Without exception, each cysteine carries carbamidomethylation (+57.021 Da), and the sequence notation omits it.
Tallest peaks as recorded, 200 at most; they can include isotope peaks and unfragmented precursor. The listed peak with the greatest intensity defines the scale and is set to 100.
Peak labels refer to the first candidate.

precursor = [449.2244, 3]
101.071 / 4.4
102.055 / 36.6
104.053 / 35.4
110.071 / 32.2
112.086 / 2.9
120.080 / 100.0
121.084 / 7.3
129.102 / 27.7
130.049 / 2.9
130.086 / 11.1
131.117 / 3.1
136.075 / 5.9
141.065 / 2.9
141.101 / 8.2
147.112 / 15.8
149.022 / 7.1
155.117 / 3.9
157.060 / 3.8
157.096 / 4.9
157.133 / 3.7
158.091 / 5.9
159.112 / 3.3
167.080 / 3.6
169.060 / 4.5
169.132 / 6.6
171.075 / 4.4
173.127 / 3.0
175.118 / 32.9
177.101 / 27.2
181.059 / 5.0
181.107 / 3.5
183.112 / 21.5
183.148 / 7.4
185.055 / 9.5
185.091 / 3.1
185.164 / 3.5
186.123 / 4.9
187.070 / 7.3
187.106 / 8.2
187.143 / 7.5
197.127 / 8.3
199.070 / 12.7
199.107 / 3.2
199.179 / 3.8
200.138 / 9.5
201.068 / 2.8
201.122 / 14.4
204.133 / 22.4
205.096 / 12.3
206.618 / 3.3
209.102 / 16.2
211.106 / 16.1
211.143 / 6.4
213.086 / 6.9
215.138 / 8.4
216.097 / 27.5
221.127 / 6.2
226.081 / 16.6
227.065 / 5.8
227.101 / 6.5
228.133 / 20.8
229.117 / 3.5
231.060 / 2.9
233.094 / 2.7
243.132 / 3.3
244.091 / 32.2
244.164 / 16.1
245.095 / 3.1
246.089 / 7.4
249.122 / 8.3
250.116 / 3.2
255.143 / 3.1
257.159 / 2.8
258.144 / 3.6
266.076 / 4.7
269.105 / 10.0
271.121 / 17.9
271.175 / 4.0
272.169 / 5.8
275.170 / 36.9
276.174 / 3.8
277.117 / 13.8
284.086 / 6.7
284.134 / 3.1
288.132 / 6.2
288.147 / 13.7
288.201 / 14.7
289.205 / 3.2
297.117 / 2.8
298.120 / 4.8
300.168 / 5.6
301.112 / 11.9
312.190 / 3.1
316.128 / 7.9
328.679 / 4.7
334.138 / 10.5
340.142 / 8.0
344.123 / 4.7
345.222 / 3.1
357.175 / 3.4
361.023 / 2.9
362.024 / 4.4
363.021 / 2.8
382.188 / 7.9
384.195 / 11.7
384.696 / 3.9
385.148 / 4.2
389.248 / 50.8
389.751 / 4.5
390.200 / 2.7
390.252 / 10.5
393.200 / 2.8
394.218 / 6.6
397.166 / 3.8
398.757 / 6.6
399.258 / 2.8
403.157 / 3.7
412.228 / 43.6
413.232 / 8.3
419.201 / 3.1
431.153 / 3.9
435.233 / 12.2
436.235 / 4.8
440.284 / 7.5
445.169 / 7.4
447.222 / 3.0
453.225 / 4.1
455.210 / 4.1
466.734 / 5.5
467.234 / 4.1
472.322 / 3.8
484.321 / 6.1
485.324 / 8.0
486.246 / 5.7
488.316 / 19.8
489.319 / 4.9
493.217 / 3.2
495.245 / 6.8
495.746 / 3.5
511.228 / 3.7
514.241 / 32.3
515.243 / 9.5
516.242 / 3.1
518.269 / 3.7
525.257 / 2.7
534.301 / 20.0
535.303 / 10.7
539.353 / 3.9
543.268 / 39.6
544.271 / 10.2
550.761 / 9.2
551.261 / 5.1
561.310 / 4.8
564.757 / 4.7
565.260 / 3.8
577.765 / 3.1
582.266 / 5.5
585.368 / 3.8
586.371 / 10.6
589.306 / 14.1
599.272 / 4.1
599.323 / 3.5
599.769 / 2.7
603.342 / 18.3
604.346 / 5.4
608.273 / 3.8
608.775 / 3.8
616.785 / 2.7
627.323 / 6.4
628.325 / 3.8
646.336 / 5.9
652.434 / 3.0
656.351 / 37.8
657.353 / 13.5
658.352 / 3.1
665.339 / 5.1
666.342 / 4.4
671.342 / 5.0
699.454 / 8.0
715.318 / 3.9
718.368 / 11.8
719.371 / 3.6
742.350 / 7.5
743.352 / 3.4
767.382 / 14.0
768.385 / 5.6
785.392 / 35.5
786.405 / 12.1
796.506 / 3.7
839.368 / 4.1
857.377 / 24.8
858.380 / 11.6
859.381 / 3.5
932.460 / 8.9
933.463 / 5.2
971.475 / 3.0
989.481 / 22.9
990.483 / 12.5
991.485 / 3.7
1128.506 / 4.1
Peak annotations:
imm F	120.080
y4	412.228
y5	543.268
y6	656.351
y3	275.170
imm E	102.055
y7	785.392
imm M	104.053
imm H	110.071
y1-H2O	129.102
y9	989.481
y2	204.133
b2	228.133
b2-NH3	211.106
y1	147.112
y7-H2O	767.382
y6 13C	657.353
y9 13C	990.483
internal NEG	301.112
y7-H2O++	384.195
y1-NH3	130.086
internal EGF	334.138
y5 13C	544.271
a2	200.138
y10-H2O++	550.761
y8	932.460
y4 13C	413.232
y2-NH3	187.106
internal MHA	340.142
internal LMH	382.188
internal EGF-H2O	316.128
imm F 13C	121.084
y9++	495.245
y4-H2O	394.218
y7-H2O 13C	768.385
y8++	466.734
y8 13C	933.463
y10-H2O++ 13C	551.261
y2-H2O	186.123
y6++	328.679
y8++ 13C	467.234
internal LMHA	453.225
y7-H2O++ 13C	384.696
b4-NH3	397.166
y3 13C	276.174
y11-NH3++	608.273
y11-NH3++ 13C	608.775
internal ELMH	511.228
y9 13C2	991.485
y3-NH3	258.144
y9++ 13C	495.746
b3	357.175
y4++	206.618
y6 13C2	658.352
internal GFEL	447.222
y9-H2O	971.475
y7++	393.200
y3-H2O	257.159
internal FEL	390.200
y11++	616.785
Candidate: INEGFELMHAGK, 99%
Molecular formula: C59H92N16O18S
Precursor mass error: +1.3 ppm
Explained intensity: 43%
Precursor neutral mass: 1344.651 Da
Likely co-fragmented peptide: MRPELDDVTLR [z=3] - y1 175.118, b2 288.147, y2 288.201, y3 389.248, y4 488.316, b4 514.241, y5 603.342, b5 627.323, y6 718.368, b6 742.350, b7 857.377

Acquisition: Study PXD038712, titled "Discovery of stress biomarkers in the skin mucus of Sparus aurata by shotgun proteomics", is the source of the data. Sample organism: Sparus aurata. Sample details: material: skin mucus; treatment: hypoxia. Digestion enzyme: trypsin. Mass spectrometer: Q Exactive.